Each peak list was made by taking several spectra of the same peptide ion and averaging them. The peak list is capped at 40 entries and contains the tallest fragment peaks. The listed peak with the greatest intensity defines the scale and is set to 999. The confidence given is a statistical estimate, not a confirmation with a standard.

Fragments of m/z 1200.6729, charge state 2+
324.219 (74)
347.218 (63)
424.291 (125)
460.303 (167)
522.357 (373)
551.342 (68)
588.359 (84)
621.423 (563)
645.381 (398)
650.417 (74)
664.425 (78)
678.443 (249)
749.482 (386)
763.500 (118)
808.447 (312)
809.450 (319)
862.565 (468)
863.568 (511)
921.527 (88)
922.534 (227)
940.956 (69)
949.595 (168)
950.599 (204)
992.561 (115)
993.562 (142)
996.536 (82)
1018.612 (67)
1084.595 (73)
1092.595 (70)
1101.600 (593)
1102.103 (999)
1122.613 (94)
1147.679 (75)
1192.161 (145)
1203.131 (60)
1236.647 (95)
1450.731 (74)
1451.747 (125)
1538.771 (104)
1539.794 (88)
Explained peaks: [(347.218, "y3 +LSK"), (460.303, "y4 +L"), (588.359, "y5 +Q"), (645.381, "y6 +G"), (808.447, "y7 +Y"), (921.527, "y8 +L"), (992.561, "y9 +A"), (1236.647, "y11 +N[Deamidated]E"), (1451.747, "y13 +SQ"), (1538.771, "y14 +S"), (996.536, "y19++"), (1101.600, "y21++ +PI"), (522.357, "b5"), (621.423, "b6 +V"), (678.443, "b7 +G"), (749.482, "b8 +A"), (862.565, "b9 +L"), (949.595, "b10 +S"), (1092.595, "y21-H2O++"), (1018.612, "b11-H2O"), (1147.679, "b12-NH3"), (1192.161, "precursor-NH3++"), (324.219, "int. PIL"), (551.342, "int. PILVGA"), (809.450, "y7 isotope"), (863.568, "b9 isotope"), (993.562, "y9 isotope"), (1102.103, "y21++ isotope"), (1539.794, "y14 isotope")]
Likeliest peptide: VVPILVGALSSQN[Deamidated]EALYGQLLSK 55% / VVPILVGALSSQNEALYGQ[Deamidated]LLSK 30% / VVPILVGALSSQ[Deamidated]NEALYGQLLSK 10%

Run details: Sampled organism(s): Zea mays. The spectra were recorded with CID fragmentation.